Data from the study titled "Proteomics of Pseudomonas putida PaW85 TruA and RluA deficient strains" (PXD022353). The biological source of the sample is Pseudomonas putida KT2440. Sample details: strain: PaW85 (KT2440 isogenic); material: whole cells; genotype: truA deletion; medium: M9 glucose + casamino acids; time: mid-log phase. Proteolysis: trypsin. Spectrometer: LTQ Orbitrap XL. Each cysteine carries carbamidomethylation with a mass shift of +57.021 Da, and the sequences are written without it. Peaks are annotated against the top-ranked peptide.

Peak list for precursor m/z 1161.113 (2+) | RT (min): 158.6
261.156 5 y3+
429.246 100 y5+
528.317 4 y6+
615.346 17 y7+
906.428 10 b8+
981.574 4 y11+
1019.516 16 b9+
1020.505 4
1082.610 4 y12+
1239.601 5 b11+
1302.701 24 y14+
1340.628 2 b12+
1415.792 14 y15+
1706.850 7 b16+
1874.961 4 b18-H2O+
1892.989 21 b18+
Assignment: KDSQGNYIIGYTGPVISVPAGGK [fairly confident, 90%]
PTMs: none; Molecular formula: C104H165N27O33; Backbone bonds with an ion: 8 of 22; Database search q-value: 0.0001; Organism: Pseudomonas putida; Measured neutral mass: 2320.211 Da; Residues whose order the peaks leave open: K1-I8, G10-Y11, G13-I16, P19-A20, G21-K23